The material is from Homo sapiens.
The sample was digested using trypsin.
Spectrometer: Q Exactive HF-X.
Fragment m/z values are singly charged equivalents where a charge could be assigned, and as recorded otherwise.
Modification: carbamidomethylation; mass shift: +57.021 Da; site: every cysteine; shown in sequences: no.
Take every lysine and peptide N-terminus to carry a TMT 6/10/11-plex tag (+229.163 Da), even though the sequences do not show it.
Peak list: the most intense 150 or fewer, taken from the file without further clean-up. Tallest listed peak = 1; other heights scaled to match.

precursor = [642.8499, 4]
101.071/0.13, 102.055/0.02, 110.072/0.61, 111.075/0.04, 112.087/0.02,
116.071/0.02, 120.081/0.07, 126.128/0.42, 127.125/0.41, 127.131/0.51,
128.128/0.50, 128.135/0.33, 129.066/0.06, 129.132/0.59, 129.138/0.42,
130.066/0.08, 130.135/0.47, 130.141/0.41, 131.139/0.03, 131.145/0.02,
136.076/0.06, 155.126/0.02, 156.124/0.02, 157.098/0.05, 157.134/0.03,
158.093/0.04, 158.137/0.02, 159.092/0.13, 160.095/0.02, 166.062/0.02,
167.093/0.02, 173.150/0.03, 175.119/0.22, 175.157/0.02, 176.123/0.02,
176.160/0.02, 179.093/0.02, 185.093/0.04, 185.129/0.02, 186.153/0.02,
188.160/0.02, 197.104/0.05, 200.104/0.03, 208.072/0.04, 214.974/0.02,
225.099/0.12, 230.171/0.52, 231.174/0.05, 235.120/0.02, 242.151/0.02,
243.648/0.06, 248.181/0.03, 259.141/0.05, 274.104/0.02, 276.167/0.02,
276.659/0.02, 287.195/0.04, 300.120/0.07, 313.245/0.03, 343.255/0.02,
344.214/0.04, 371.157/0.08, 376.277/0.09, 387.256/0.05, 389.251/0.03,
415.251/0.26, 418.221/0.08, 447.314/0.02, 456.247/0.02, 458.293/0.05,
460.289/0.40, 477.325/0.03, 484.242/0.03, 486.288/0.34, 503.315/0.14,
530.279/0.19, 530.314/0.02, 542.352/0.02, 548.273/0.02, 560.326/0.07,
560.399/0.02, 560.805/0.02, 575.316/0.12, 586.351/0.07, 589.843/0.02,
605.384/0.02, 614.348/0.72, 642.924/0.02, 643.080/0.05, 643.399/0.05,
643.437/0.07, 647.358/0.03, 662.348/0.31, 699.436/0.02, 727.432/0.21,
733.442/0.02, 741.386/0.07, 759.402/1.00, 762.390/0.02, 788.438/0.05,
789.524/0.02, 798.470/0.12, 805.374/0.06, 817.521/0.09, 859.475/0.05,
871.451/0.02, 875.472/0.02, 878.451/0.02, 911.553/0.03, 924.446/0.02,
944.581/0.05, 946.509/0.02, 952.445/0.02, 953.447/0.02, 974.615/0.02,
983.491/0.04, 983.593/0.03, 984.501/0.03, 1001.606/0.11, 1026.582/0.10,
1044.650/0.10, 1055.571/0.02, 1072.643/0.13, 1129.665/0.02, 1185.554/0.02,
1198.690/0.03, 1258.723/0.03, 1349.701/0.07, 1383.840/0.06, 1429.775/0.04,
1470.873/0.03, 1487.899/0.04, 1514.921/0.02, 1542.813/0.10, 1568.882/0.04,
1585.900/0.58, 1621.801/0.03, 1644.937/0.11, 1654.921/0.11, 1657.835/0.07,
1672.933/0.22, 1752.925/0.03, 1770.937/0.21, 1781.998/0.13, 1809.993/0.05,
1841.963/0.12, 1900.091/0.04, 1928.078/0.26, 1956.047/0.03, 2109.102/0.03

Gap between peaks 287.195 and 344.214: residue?
The gap is 57.019, which matches glycine (G), residue mass 57.021.

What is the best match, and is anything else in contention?
1. GGAAQLALDKSDSHPSDALTR, 99%

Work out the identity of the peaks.
* 175.12 = y1
* 276.17 = y2
* 389.25 = y3
* 460.29 = y4
* 575.32 = y5
* 662.35 = y6
* 759.40 = y7
* 983.49 = y9
* 1185.55 = y11
* 1542.81 = y12
* 1657.84 = y13
* 1770.94 = y14
* 1841.96 = y15
* 287.20 = b1
* 344.21 = b2
* 415.25 = b3
* 486.29 = b4
* 614.35 = b5
* 727.43 = b6
* 798.47 = b7
* 911.55 = b8
* 1026.58 = b9
* 1383.84 = b10
* 1470.87 = b11
* 1585.90 = b12
* 1672.93 = b13
* 1809.99 = b14
* 2109.10 = b17
* 158.09 = y1-NH3
* 259.14 = y2-NH3
* 741.39 = y7-H2O
* 878.45 = y8-H2O
* 1752.93 = y14-H2O
* 1568.88 = b12-NH3
* 1654.92 = b13-H2O
* 387.26 = a3
* 458.29 = a4
* 586.35 = a5
* 699.44 = a6
* 1644.94 = a13
* 1782.00 = a14
* 129.07 = GA internal
* 157.10 = PS-CO internal
* 157.13 = LA-CO internal
* 185.09 = PS internal
* 185.13 = LA internal
* 197.10 = SH-CO internal
* 200.10 = AQ internal
* 225.10 = SH internal
* 235.12 = HP internal
* 242.15 = QL internal
* 274.10 = SDA internal
* 300.12 = PSD internal
* 371.16 = PSDA internal
* 484.24 = PSDAL internal
* 560.33 = DKS internal
* 647.36 = KSDS internal
* 101.07 = immonium Q
* 110.07 = immonium H
* 112.09 = immonium R-NH3
* 230.17 = intact tag
* 126.13 = tag reporter
* 127.13 = tag reporter
* 127.13 = tag reporter
* 128.13 = tag reporter
* 128.14 = tag reporter
* 129.13 = tag reporter
* 129.14 = tag reporter
* 130.14 = tag reporter
* 130.14 = tag reporter
* 131.14 = tag reporter
* 131.15 = tag reporter
* 111.08 = immonium H+i
* 176.12 = y1+i
* 231.17 = intact tag+i
* 984.50 = y9+i

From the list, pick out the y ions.
y1, y2, y3, y4, y5, y6, y7, y9, y11, y12, y13, y14 and y15.

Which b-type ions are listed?
b1, b2, b3, b4, b5, b6, b7, b8, b9, b10, b11, b12, b13, b14 and b17.